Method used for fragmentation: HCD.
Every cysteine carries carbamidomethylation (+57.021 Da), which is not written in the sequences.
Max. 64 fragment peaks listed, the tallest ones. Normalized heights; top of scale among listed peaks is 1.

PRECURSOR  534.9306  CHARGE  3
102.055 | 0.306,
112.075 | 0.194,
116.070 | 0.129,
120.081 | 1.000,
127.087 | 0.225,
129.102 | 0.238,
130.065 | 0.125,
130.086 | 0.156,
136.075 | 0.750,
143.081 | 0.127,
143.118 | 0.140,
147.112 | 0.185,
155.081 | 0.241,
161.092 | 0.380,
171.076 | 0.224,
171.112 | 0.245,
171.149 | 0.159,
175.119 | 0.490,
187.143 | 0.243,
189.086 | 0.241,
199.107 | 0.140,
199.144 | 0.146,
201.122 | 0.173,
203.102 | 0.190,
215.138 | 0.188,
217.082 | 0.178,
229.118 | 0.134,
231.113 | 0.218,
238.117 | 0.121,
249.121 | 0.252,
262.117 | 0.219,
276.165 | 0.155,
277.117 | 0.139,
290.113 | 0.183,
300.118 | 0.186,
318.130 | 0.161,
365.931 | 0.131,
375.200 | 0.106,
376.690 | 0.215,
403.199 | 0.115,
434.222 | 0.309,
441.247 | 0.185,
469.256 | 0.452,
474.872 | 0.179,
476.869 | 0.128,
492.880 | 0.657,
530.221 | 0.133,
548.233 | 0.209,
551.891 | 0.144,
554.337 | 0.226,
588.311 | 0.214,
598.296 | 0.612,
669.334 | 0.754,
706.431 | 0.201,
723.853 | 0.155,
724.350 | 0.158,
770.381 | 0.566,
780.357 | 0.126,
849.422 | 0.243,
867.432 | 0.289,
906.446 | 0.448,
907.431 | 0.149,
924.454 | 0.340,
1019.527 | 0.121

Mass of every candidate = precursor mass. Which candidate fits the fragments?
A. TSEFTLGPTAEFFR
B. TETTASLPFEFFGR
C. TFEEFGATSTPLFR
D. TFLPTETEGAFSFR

A fits best. Matched b and y ions by option: 10 for A, 1 for B, 2 for C and 2 for D.

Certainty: very high, 99%
Fragment matches: 102.055 = Imm-E; 120.081 = Imm-F; 127.087 = internal GP-CO; 143.118 = internal LG-CO; 155.081 = internal GP; 161.092 = a2+; 171.076 = b2-H2O+; 171.112 = internal LG; 175.119 = y1+; 187.143 = internal TL-CO; 189.086 = b2+; 199.107 = internal PT; 215.138 = internal TL; 217.082 = internal SE; 231.113 = internal FT-H2O; 249.121 = internal FT; 277.117 = internal EF; 300.118 = b3-H2O+; 318.130 = b3+; 376.690 = y6-H2O++; 434.222 = y7++; 469.256 = y3+; 548.233 = b5-H2O+; 598.296 = y4+; 669.334 = y5+; 770.381 = y6+; 849.422 = y7-H2O+; 867.432 = y7+; 906.446 = y8-H2O+; 907.431 = y8-NH3+; 924.454 = y8+; 1019.527 = y9-H2O+